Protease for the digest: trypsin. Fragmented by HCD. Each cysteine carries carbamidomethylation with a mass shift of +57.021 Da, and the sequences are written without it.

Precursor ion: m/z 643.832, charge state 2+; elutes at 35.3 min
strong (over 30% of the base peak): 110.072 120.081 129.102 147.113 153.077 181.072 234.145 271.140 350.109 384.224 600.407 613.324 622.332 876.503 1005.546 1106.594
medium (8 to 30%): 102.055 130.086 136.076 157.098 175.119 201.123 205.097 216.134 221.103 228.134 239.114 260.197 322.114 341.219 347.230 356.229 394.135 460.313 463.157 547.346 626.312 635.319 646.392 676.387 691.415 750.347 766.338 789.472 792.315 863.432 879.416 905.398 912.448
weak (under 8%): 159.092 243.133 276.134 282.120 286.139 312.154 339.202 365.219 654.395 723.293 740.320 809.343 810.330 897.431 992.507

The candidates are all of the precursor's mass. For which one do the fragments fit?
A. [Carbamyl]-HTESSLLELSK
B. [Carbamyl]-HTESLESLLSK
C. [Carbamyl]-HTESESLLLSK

Answer: B
Ion matches (b and y): 9 for A, 13 for B and 10 for C.

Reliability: 0.90
Explained peaks:
Imm-E	102.06
Imm-H	110.07
y1-H2O	129.10
y1-NH3	130.09
y1	147.11
a1	153.08
b1	181.07
int SL	201.12
y2-H2O	216.13
y2	234.15
int LE	243.13
b2	282.12
y3	347.23
y4	460.31
y5	547.35
precursor-NH3(2+)	635.32
y6	676.39
b6	740.32
y7	789.47
b7-H2O	809.34
y8	876.50
y9	1005.55
y10	1106.59